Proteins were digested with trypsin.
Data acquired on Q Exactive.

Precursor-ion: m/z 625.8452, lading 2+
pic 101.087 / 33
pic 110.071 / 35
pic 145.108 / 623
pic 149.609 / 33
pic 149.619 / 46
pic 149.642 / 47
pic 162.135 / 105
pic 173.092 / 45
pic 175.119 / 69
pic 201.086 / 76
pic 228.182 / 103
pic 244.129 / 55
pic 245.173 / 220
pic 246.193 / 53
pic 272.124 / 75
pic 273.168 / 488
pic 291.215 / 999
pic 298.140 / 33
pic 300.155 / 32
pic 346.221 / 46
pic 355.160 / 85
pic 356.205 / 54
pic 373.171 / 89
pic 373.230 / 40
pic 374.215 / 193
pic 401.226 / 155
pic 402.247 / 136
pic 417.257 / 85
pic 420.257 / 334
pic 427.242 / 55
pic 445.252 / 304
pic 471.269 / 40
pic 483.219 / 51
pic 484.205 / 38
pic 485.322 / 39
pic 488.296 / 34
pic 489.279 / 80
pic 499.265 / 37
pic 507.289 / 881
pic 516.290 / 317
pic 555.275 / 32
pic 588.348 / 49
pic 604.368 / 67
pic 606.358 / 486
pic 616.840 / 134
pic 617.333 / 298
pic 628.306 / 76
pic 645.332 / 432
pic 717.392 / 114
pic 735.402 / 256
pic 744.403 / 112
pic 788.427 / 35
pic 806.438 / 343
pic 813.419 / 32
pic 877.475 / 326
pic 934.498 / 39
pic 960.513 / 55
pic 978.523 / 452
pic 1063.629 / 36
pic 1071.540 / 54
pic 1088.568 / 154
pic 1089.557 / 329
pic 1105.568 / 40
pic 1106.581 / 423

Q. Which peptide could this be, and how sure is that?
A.
1. (+144.10)-QTAAEVSEK(+144.10) | 0.99

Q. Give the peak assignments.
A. tag ion at 145.108, int(TA) at 173.092, int(AE) at 201.086, int(TAA) at 244.129, a1+ at 245.173, int(AAE) at 272.124, b1+ at 273.168, y1+ at 291.215, int(AEV) at 300.155, a2+ at 346.221, b2-H2O+ at 356.205, int(TAAE) at 373.171, b2+ at 374.215, y2-H2O+ at 402.247, a3+ at 417.257, y2+ at 420.257, b3-H2O+ at 427.242, b3+ at 445.252, a4+ at 488.296, y3-H2O+ at 489.279, b4-NH3+ at 499.265, y3+ at 507.289, b4+ at 516.290, y4-H2O+ at 588.348, y4+ at 606.358, precursor-H2O++ at 616.840, precursor-NH3++ at 617.333, b5-NH3+ at 628.306, b5+ at 645.332, y5-H2O+ at 717.392, y5+ at 735.402, b6+ at 744.403, y6-H2O+ at 788.427, y6+ at 806.438, b7-H2O+ at 813.419, y7+ at 877.475, y8-H2O+ at 960.513, y8+ at 978.523

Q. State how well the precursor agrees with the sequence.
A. That is an error of +0.1 ppm, since the calculated m/z is 625.8452.

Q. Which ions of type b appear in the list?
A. b1, b2, b3, b4, b5 and b6.